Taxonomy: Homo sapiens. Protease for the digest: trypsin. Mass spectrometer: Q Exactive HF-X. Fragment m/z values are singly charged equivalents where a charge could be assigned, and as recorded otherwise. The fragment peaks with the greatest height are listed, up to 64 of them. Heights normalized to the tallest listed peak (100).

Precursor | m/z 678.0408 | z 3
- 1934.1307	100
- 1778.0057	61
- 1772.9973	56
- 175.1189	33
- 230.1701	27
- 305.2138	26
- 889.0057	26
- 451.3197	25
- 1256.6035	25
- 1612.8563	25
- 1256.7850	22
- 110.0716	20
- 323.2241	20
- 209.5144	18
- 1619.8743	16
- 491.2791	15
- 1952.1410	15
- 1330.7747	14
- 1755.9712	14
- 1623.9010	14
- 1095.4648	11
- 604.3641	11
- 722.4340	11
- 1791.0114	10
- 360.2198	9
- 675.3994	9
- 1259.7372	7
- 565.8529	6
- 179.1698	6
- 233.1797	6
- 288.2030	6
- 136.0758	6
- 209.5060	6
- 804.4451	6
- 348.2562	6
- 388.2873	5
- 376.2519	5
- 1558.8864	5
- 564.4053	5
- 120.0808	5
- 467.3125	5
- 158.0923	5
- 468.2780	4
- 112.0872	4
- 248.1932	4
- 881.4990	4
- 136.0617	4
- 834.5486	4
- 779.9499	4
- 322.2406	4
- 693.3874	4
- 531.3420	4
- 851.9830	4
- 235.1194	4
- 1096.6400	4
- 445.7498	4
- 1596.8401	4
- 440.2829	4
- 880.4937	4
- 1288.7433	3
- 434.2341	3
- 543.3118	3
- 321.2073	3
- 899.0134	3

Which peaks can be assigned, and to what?
- y1, 175.1189
- whole tag, 305.2138
- b2, 491.2791
- y9-H3PO4, 1330.7747
- b3, 604.3641
- y10-H3PO4^2, 722.4340
- b4, 675.3994
- y8-H3PO4, 1259.7372
- y7-H3PO4^2, 565.8529
- y2, 288.2030
- b5, 804.4451
- a1, 348.2562
- b1, 376.2519
- y11-H3PO4, 1558.8864
- y5^2, 467.3125
- y1-NH3, 158.0923
- imm. R-NH3, 112.0872
- y4, 834.5486
- y11-H3PO4^2, 779.9499
- y6^2, 531.3420

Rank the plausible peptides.
  (tmtpro)-ADIAES(ph)QVNK(tmtpro)LR | 99%

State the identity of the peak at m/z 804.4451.
Peak at m/z 804.4451, assigned b5: the first 5 residues (ADIAE), charge 1+.